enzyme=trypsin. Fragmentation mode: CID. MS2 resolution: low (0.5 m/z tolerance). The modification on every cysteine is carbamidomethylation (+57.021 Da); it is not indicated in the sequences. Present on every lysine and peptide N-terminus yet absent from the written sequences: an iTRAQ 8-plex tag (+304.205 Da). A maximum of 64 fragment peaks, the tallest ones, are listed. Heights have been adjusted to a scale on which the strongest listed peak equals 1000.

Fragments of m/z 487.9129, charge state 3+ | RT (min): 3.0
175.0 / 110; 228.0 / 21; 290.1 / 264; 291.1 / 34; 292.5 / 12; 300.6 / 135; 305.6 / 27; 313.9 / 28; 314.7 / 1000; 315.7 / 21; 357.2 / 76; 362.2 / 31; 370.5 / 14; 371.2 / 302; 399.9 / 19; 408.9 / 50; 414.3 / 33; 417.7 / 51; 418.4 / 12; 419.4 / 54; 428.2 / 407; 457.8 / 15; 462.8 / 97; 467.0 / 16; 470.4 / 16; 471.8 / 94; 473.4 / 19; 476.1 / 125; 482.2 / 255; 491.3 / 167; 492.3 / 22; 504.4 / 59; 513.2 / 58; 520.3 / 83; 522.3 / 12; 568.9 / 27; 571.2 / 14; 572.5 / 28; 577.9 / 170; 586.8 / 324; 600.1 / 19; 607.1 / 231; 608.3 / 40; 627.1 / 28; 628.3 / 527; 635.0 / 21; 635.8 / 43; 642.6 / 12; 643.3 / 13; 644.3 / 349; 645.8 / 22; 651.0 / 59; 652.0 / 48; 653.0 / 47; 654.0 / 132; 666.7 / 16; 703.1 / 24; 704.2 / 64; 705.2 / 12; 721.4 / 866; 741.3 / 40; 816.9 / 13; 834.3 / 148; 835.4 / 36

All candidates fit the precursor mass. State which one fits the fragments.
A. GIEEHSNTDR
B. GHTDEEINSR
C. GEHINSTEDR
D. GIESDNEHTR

Result: C, GEHINSTEDR. The b and y ions that match come to 5 for A, 6 for B, 19 for C and 3 for D.

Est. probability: 99%
Labelled peaks: y1 (175.0), y2 (290.1), b3²⁺ (314.7), b1 (362.2), b4²⁺ (371.2), y7²⁺ (417.7), b5²⁺ (428.2), b6-H2O²⁺ (462.8), b6²⁺ (471.8), parent-H2O³⁺ (482.2), b2 (491.3), b2+i (492.3), y4 (520.3), b8-H2O²⁺ (577.9), b8²⁺ (586.8), y5 (607.1), y5+i (608.3), b3 (628.3), b9²⁺ (644.3), y6 (721.4), b4 (741.3), y7 (834.3), y7+i (835.4)